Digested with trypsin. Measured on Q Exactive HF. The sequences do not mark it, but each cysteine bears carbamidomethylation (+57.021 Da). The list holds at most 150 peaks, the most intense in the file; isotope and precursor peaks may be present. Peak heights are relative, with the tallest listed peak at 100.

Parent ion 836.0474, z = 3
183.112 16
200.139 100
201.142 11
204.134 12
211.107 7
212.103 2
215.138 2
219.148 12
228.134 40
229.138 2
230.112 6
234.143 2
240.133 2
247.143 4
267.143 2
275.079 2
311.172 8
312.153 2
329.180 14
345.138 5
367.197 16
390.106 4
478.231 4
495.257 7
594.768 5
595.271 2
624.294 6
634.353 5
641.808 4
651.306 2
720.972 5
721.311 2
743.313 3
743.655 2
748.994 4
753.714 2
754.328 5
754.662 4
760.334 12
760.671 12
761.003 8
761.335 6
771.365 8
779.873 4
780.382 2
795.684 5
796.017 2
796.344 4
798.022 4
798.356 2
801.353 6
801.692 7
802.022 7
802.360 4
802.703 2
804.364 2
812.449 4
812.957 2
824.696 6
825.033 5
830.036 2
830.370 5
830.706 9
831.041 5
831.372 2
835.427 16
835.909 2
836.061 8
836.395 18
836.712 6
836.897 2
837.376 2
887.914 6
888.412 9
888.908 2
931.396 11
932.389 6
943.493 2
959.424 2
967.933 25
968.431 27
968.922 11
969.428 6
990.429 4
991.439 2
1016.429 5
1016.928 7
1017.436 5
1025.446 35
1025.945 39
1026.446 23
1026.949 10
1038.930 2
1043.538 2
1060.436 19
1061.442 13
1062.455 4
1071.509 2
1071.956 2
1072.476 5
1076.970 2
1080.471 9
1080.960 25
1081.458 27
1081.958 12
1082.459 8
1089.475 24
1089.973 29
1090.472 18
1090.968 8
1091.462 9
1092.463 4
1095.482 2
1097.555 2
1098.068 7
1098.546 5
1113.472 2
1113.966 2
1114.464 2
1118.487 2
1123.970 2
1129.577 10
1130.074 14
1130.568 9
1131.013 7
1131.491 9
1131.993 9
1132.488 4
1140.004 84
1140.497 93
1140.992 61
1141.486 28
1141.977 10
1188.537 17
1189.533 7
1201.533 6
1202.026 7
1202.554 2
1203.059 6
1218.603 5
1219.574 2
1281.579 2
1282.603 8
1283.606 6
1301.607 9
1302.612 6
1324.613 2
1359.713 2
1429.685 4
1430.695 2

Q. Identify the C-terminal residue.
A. K (lysine).

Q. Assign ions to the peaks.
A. 204.134 y2 | 367.197 y3 | 495.257 y4 | 624.294 y5 | 771.365 y6 | 931.396 y7 | 1060.436 y8 | 1188.537 y9 | 594.768 y9++ | 1301.607 y10 | 651.306 y10++ | 779.873 y12++ | 887.914 y14++ | 967.933 y15++ | 1025.446 y16++ | 1089.475 y17++ | 1140.004 y18++ | 760.334 y18+++ | 228.134 b2 | 329.180 b3 | 478.231 y4-NH3 | 754.328 y6-NH3 | 959.424 y15-NH3++ | 1016.429 y16-H2O++ | 1016.928 y16-NH3++ | 1080.471 y17-H2O++ | 1080.960 y17-NH3++ | 1131.013 y18-H2O++ | 1131.491 y18-NH3++ | 211.107 b2-NH3 | 311.172 b3-H2O | 312.153 b3-NH3 | 1429.685 b12-NH3 | 200.139 a2 | 830.036 prec-H2O+++ | 830.370 prec-NH3+++ | 212.103 int TQ-H2O | 215.138 int LT | 230.112 int TQ | 345.138 int TQD | 201.142 a2 M+1 | 229.138 b2 M+1 | 595.271 y9++ M+1 | 760.671 y18+++ M+1 | 761.003 y18+++ M+2 | 761.335 y18+++ M+3 | 830.706 prec-NH3+++ M+1 | 831.041 prec-NH3+++ M+2 | 831.372 prec-NH3+++ M+3 | 888.412 y14++ M+1 | 888.908 y14++ M+2 | 968.431 y15++ M+1 | 1017.436 y16-NH3++ M+1 | 1025.945 y16++ M+1 | 1026.446 y16++ M+2 | 1026.949 y16++ M+3 | 1061.442 y8 M+1 | 1081.458 y17-NH3++ M+1 | 1081.958 y17-NH3++ M+2 | 1082.459 y17-NH3++ M+3 | 1089.973 y17++ M+1 | 1090.472 y17++ M+2 | 1090.968 y17++ M+3 | 1131.993 y18-NH3++ M+1 | 1132.488 y18-NH3++ M+2 | 1140.497 y18++ M+1 | 1140.992 y18++ M+2 | 1141.486 y18++ M+3 | 1189.533 y9 M+1 | 1302.612 y10 M+1 | 1430.695 b12-NH3 M+1

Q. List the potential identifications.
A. NLTQDCSEEKLKECFEQYGK, probability 99%